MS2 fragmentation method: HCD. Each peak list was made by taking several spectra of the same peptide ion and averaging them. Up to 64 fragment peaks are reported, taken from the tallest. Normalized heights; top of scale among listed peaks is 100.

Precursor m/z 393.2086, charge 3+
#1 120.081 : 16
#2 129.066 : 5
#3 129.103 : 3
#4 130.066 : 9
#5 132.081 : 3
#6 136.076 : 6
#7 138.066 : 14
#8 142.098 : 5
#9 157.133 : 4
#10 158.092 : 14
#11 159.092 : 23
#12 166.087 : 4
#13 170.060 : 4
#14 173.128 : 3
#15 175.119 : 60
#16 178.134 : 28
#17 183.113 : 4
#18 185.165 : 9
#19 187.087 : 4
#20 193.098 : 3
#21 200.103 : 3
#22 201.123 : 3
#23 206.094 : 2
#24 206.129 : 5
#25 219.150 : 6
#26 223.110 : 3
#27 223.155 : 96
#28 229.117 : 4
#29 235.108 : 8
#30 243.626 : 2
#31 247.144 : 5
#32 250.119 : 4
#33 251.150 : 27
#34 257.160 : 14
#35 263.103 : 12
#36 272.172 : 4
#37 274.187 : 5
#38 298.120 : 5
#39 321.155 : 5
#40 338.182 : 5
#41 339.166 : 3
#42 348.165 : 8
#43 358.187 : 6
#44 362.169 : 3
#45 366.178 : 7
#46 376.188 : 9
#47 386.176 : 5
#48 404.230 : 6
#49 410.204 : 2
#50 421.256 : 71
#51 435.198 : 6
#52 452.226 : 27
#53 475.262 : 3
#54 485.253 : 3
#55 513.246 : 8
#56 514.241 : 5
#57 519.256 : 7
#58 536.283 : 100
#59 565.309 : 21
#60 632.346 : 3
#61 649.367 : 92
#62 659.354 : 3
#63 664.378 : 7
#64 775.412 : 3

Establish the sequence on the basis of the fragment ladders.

The precursor ion (m/z 393.2086, charge 3+) has a neutral mass of 1176.604 Da.

The y ions, taken from the C-terminus, build up from water plus a proton (19.018):
y1 175.119: +156.101 = R
y2 338.182: +163.063 = Y
y3 452.226: +114.044 = N
y4 565.309: +113.083 = L/I
y5 664.378: +99.069 = V
Spacing between the final y ion and MH+: 513.23 = an open gap

b-ion series, N-terminus onward, starting at 1.007 (a proton):
b ion 129.066: +128.059 = a mass that would fit Q, or A + G
b ion 200.103: +71.037 = A
b ion 514.241: +314.138 = a mass that would fit Q + W

Reading, N- to C-terminus: <128.059>A<314.138>VLNYR (unresolved stretches are given as masses). Read L as L or I.

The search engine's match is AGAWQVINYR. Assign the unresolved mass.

The gap of 128.059 is AG, calculated 128.059.
The gap of 314.138 is WQ, calculated 314.138.
Peptide mass: 1176.604 Da (calculated).

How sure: secure
Labelled peaks: 175.119 y1 +R, 338.182 y2 +Y, 452.226 y3 +N, 565.309 y4 +I, 664.378 y5 +V, 129.066 b2 +AG, 200.103 b3 +A, 514.241 b5 +WQ, 158.092 y1-17, 321.155 y2-17, 435.198 y3-17, 775.412 y6-17, 386.176 int. AWQ, 485.253 int. AWQV, 136.076 Y immonium, 159.092 W immonium